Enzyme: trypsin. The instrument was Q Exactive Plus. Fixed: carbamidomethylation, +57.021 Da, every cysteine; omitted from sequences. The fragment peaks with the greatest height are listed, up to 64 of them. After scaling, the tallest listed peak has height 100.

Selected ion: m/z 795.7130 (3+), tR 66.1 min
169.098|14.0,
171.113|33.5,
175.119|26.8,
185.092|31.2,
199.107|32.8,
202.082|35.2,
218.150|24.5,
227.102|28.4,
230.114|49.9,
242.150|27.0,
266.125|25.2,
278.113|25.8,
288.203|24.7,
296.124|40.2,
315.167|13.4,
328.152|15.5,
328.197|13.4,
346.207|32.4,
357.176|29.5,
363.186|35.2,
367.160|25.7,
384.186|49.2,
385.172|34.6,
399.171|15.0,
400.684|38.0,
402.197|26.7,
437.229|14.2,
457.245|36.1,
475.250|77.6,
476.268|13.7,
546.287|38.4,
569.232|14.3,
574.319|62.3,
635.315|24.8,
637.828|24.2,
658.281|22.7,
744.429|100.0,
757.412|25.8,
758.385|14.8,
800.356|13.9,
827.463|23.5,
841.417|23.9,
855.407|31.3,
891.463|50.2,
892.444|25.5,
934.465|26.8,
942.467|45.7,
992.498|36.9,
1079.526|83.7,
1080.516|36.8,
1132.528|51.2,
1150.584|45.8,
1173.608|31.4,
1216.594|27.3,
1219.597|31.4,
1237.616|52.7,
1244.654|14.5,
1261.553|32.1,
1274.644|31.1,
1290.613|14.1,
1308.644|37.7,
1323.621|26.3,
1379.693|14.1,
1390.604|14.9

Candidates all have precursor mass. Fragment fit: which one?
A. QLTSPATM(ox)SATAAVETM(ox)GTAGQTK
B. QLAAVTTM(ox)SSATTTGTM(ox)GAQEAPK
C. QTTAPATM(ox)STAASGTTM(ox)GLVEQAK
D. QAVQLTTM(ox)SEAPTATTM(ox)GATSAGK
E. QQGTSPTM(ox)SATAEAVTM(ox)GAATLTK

QTTAPATM(ox)STAASGTTM(ox)GLVEQAK, listed as C. Matched b and y ions by option: 1 for A, 1 for B, 13 for C, 0 for D and 1 for E.

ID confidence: confident
Assignments: y2 218.150 | b2 230.114 | y3-H2O 328.197 | y3 346.207 | internal VEQ 357.176 | b4-H2O 384.186 | b4-NH3 385.172 | b4 402.197 | y8-H2O^2 437.229 | y4-H2O 457.245 | y4 475.250 | y5 574.319 | y7 744.429 | b8-H2O 800.356 | y8-CH4SO 827.463 | y8 891.463 | y9 992.498 | y11 1150.584 | y12-CH4SO 1173.608 | y12-H2O 1219.597 | y12 1237.616 | y13-CH4SO 1244.654 | y13-H2O 1290.613 | y13 1308.644 | y14 1379.693